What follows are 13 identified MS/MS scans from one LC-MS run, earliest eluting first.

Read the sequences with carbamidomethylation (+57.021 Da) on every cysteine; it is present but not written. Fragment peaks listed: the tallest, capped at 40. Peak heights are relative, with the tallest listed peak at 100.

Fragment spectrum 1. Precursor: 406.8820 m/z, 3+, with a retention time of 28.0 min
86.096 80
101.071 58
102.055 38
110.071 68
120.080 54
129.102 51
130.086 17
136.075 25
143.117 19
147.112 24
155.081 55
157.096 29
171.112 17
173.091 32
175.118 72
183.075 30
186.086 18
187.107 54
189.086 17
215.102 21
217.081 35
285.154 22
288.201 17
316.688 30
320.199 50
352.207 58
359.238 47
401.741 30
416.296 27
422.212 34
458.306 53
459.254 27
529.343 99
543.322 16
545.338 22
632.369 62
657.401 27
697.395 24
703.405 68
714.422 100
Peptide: EATDVASEIKR (0.99)
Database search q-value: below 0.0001 | From protein: Nucleolar protein 56 (NOP56, A0A671U415) | Measured neutral mass: 1217.624 Da
Assignments:
y1	175.118
y3	416.296
y4	545.338
y5	632.369
y5 2+	316.688
y6	703.405
y6 2+	352.207
y7 2+	401.741
y8 2+	459.254
b2-H2O	183.075
a1	102.055
a2	173.091
imm(L/I)	86.096

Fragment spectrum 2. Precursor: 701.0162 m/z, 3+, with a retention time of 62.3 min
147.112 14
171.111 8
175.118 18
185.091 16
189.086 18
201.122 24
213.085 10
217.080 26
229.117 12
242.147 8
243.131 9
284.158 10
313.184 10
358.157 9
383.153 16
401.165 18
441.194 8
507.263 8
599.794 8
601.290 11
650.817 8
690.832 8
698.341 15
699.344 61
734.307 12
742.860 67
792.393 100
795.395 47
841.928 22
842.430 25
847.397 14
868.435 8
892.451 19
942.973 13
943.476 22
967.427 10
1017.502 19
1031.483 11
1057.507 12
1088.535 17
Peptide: SETTVVSPGTEGAPSSRPWR (0.90)
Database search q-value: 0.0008 | From protein: LIM domain and actin-binding protein 1-like (LOC115584052, A0A671YEX2) | Measured neutral mass: 2100.027 Da
Assignments:
y1	175.118
y9 2+	507.263
y12 2+	650.817
y13 2+	699.344
y14 2+	742.860
y15 2+	792.393
y16 2+	841.928
y17 2+	892.451
y18 2+	942.973
b2	217.080
y7-NH3	868.435
y13-NH3 2+	690.832
b4-H2O	401.165
a2	189.086
int(SP)	185.091
int(TV)	201.122
int(VSP)	284.158
y16 2+ isotope	842.430
y18 2+ isotope	943.476
Likely interfering peptide: LAQAGLLAEEEEK, 2+, precursor 700.87. Ions: y1 147.112, b3 313.184, y7 847.397, y9 1017.502, y10 1088.535

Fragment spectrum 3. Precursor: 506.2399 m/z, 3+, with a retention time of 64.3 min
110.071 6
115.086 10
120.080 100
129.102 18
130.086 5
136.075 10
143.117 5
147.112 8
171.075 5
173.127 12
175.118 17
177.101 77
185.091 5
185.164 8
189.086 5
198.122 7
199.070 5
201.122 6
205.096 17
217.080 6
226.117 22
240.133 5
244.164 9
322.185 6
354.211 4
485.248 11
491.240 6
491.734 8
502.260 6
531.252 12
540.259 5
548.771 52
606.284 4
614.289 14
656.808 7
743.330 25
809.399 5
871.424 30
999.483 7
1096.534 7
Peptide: GFTDPQKEEYFR (0.99)
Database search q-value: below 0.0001 | Measured neutral mass: 1515.698 Da
Assignments:
y1	175.118
y2	322.185
y3	485.248
y4	614.289
y5	743.330
y6	871.424
y7	999.483
y8	1096.534
y8 2+	548.771
y9 2+	606.284
y10 2+	656.808
b2	205.096
y7-H2O 2+	491.240
y7-NH3 2+	491.734
y8-NH3 2+	540.259
a2	177.101
int(TD-CO)	189.086
int(PQ-CO)	198.122
int(TD-H2O)	199.070
int(TD)	217.080
int(PQ)	226.117
int(PQK)	354.211
imm(F)	120.080
imm(Y)	136.075

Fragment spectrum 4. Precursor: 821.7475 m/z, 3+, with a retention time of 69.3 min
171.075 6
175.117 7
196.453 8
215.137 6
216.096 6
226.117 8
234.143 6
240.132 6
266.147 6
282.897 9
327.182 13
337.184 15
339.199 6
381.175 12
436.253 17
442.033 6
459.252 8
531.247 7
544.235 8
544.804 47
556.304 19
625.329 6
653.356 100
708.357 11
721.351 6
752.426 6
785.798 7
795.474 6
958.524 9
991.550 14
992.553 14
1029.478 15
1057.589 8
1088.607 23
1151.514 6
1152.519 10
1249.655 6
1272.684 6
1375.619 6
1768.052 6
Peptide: SSPFTSQVNANQNPPAAVPPPQSK (0.90)
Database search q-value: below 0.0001 | From protein: Zyxin (zyx, A0A671WFN3) | Measured neutral mass: 2462.221 Da
Assignments:
y2	234.143
y4	459.252
y5	556.304
y6	653.356
y6 2+	327.182
y7	752.426
y10	991.550
y11	1088.607
y11 2+	544.804
b13	1375.619
int(SQ)	216.096
int(PQ)	226.117
int(PAA)	240.132
int(PPA)	266.147
int(PPAA)	337.184
int(PAAV)	339.199
int(PPAAV)	436.253
y10 isotope	992.553

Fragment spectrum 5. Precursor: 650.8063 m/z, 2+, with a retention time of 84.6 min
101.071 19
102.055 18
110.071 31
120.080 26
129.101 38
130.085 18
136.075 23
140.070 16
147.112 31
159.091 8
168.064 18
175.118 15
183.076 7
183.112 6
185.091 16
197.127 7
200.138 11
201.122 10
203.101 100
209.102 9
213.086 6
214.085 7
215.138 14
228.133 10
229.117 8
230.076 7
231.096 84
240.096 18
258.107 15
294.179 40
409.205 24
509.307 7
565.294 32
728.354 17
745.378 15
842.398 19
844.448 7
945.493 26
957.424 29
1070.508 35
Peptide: TELDNYGVDFK (0.99)
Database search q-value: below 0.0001 | Measured neutral mass: 1299.598 Da
Assignments:
y1	147.112
y2	294.179
y3	409.205
y5	565.294
y6	728.354
y7	842.398
y8	957.424
y9	1070.508
b2	231.096
y1-H2O	129.101
y1-NH3	130.085
b2-H2O	213.086
a2	203.101
int(LD-CO)	201.122
int(LD)	229.117
int(DN)	230.076
imm(E)	102.055
imm(F)	120.080
imm(Y)	136.075

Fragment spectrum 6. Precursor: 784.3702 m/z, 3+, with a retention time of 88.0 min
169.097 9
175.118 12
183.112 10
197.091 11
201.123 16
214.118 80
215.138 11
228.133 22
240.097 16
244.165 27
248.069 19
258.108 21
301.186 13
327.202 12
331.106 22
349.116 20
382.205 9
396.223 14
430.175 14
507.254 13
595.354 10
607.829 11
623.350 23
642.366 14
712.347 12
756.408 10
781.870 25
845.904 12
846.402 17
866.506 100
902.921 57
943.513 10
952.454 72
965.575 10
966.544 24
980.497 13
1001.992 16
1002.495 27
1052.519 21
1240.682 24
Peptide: SCTVVNQGSSILCEVCERPR (0.90)
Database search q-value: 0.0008 | From protein: Ring finger protein 31 (RNF31, A0A671YEL0) | Measured neutral mass: 2350.089 Da
Assignments:
y1	175.118
y13 2+	781.870
y14 2+	845.904
y15 2+	902.921
y16 2+	952.454
y17 2+	1001.992
y18 2+	1052.519
b2	248.069
b3	349.116
b3-H2O	331.106
b4-H2O	430.175
y14 2+ isotope	846.402
y17 2+ isotope	1002.495

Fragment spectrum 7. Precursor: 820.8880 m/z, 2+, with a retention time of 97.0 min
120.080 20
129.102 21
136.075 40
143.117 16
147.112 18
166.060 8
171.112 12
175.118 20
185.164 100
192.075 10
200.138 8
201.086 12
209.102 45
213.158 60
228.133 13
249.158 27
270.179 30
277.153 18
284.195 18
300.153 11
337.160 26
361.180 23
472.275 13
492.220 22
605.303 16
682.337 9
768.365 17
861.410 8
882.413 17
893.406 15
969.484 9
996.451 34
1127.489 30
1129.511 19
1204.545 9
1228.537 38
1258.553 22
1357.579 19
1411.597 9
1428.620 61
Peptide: IVAETMNNYLMGER (0.90)
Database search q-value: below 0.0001 | From protein: Nucleolar protein interacting with the FHA domain of MKI67 (NIFK, A0A671WX31) | Measured neutral mass: 1639.761 Da
Assignments:
y1	175.118
y3	361.180
y4	492.220
y5	605.303
y6	768.365
y7	882.413
y8	996.451
y9	1127.489
y10	1228.537
y11	1357.579
y12	1428.620
b2	213.158
b3	284.195
y12-NH3	1411.597
a2	185.164
int(VA-CO)	143.117
int(VA)	171.112
int(AE)	201.086
int(YL-CO)	249.158
int(YL)	277.153
int(VAE)	300.153
imm(Y)	136.075

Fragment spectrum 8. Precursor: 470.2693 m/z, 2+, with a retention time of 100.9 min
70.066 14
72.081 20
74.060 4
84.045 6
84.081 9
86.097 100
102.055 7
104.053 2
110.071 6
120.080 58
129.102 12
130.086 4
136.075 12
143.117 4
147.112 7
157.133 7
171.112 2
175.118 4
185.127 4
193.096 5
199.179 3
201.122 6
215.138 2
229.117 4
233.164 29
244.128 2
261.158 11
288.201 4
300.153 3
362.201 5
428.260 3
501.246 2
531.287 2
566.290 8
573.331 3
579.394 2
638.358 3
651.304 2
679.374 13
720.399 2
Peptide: FLLGFTNK (0.99)
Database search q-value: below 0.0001 | From protein: Translocon-associated protein subunit alpha (SSR1, A0A671XB01) | Measured neutral mass: 938.524 Da
Assignments:
y1	147.112
y3	362.201
y5	566.290
b2	261.158
b6	679.374
y1-H2O	129.102
y1-NH3	130.086
y2-NH3	244.128
a2	233.164
int(LG-CO)	143.117
int(LG)	171.112
imm(T)	74.060
imm(K-NH3)	84.081
imm(L/I)	86.097
imm(F)	120.080

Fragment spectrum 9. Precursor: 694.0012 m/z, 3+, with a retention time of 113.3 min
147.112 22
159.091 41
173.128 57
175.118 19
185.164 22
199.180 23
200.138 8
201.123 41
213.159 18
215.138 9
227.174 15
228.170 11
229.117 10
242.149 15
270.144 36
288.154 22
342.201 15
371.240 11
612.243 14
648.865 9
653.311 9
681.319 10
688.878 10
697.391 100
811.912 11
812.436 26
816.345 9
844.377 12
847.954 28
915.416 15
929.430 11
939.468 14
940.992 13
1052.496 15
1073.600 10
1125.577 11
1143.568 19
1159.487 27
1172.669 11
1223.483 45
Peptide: NHTLALTEDGIAYSFGENK (0.90)
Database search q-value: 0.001 | From protein: Regulator of chromosome condensation 2 (RCC2, A0A671VEK8) | Measured neutral mass: 2078.982 Da
Assignments:
y1	147.112
y6	681.319
y7	844.377
y8	915.416
b10	1052.496

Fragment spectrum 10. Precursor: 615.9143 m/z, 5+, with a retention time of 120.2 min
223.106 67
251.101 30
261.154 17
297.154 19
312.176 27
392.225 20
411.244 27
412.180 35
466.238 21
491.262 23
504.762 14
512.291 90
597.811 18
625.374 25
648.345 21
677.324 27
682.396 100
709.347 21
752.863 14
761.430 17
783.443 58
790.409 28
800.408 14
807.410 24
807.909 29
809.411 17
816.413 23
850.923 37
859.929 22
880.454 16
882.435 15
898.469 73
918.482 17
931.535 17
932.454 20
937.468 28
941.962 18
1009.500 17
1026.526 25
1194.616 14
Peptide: YSLAGHPSQNQLHFSLTPAQDTGLTVHR (0.90)
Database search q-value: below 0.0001 | Measured neutral mass: 3074.535 Da
Assignments:
y2	312.176
y3	411.244
y4	512.291
y5	625.374
y6	682.396
y7	783.443
y7 2+	392.225
y8	898.469
y9	1026.526
y11	1194.616
y11 2+	597.811
y22 3+	816.413
b2	251.101
y8-H2O	880.454
y9-NH3	1009.500
y9-H2O 2+	504.762
b17-H2O 2+	932.454
a2	223.106
int(PAQ)	297.154
int(PAQD)	412.180

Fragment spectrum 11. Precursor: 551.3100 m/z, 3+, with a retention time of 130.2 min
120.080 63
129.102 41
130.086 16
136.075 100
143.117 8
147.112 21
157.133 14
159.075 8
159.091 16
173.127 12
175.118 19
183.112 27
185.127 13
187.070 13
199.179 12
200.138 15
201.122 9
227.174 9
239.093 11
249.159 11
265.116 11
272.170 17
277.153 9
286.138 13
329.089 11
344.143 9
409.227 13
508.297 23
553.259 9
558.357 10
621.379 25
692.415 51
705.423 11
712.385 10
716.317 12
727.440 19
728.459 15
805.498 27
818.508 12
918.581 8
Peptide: QVDDLYLIAIVHPR (0.99)
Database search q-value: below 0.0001 | From protein: m7GpppX diphosphatase (DCPS, A0A671Y491) | Measured neutral mass: 1650.908 Da
Assignments:
y1	175.118
y2	272.170
y3	409.227
y4	508.297
y5	621.379
y6	692.415
y7	805.498
y8	918.581
b5-H2O	553.259
b6-H2O	716.317
a2	200.138
int(IA-CO)	157.133
int(IA)	185.127
int(LI-CO)	199.179
int(LI)	227.174
int(LY-CO)	249.159
int(LY)	277.153
int(DDL)	344.143
imm(Y)	136.075

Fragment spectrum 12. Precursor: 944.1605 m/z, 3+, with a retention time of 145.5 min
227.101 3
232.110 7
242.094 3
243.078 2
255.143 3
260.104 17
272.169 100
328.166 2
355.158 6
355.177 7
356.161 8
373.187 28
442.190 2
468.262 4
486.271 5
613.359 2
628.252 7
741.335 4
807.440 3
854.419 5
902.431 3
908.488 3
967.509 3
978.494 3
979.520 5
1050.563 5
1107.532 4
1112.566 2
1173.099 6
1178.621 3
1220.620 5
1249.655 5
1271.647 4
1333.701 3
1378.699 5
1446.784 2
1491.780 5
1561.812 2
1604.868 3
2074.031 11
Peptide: QMLLPEQSADLLLEAQAATGHIIDPR (0.99)
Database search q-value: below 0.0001 | From protein: Desmoplakin b (LOC115591463, A0A671W225) | Measured neutral mass: 2829.460 Da
Assignments:
y2	272.169
y5	613.359
y7	807.440
y8	908.488
y9	979.520
y10	1050.563
y11	1178.621
y12	1249.655
y13	1378.699
y14	1491.780
y15	1604.868
y22 2+	1173.099
b2	260.104
b3	373.187
b4	486.271
y2-NH3	255.143
b2-H2O	242.094
b2-NH3	243.078
b3-H2O	355.177
b3-NH3	356.161
b4-H2O	468.262
b24-NH3 2+	1271.647
a2	232.110
int(PE)	227.101
int(PEQ)	355.158
int(PEQS)	442.190
int(PEQSAD)	628.252

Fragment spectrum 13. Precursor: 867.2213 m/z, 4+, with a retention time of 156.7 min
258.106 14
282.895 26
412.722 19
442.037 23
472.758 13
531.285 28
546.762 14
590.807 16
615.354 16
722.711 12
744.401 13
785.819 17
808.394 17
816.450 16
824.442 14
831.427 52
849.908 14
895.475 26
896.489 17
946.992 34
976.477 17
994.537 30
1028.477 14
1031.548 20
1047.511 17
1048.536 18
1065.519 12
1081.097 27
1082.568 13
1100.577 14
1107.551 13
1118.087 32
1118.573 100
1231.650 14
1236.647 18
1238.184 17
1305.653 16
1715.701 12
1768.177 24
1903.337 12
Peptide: KHGSVIMAAVGEAIGKIDDLTGALSSLSELHAFK (0.90)
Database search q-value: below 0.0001 | From protein: Alpha-2 globin (Q19LH2) | Measured neutral mass: 3464.856 Da
Assignments:
y5	615.354
y6	744.401
y7	831.427
y8 2+	472.758
y9	1031.548
y10	1118.573
y11	1231.650
y24 2+	1236.647
y31 3+	1048.536
b8	824.442
b8 2+	412.722
b9	895.475
b10	994.537
b12 2+	590.807
b19 2+	946.992
b22 2+	1082.568
b23 2+	1118.087
y10-H2O	1100.577
int(GEA)	258.106

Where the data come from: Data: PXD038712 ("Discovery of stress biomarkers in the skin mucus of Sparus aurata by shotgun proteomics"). Sample organism: Sparus aurata. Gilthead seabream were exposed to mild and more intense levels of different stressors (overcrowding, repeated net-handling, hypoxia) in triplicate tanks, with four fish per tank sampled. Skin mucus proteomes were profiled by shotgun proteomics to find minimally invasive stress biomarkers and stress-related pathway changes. Protease: trypsin. The instrument in this experiment was Q Exactive.